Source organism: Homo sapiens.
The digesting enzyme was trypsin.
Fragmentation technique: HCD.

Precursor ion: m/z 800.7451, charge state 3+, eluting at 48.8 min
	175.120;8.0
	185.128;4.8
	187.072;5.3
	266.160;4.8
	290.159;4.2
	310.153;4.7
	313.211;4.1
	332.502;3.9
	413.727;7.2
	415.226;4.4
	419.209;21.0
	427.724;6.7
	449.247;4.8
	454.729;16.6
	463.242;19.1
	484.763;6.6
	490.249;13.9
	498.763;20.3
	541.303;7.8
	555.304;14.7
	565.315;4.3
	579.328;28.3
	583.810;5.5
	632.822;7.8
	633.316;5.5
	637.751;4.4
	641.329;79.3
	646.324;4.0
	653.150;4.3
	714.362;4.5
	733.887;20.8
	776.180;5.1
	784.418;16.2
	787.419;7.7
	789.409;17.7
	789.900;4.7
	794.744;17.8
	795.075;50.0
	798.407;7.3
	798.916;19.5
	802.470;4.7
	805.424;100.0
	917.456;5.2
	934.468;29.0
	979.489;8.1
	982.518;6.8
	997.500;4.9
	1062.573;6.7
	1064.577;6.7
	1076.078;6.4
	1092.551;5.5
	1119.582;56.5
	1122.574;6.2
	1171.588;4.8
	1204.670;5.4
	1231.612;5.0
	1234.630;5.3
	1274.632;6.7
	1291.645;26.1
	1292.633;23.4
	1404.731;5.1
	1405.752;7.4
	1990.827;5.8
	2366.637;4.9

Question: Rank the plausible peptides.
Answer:
1. RRHEGFAAALGDGKEPEGIFSR (0.99)

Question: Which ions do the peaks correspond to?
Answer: 805.424 (y7+), 641.329 (b12++), 1119.582 (y10+), 795.075 (precursor-NH3+++), 934.468 (y8+), 579.328 (y5+), 1291.645 (y12+), 419.209 (b7-NH3++), 733.887 (b14++), 498.763 (b9++), 463.242 (b8++), 794.744 (precursor-H2O+++), 789.409 (b15-H2O++), 454.729 (b8-NH3++), 555.304 (b10++), 490.249 (b9-NH3++), 979.489 (b9-NH3+), 175.120 (y1+), 632.822 (b12-NH3++), 787.419 (y7-H2O+), 798.407 (b15++), 427.724 (b7++), 1062.573 (y9+), 1122.574 (y21++), 583.810 (b11++), 187.072 (internal EG), 1234.630 (y11+), 917.456 (y8-NH3+), 1404.731 (y13+), 185.128 (internal AL), 310.153 (b5-NH3++), 789.900 (b15-NH3++), 290.159 (b4++), 313.211 (b2+), 646.324 (y12++)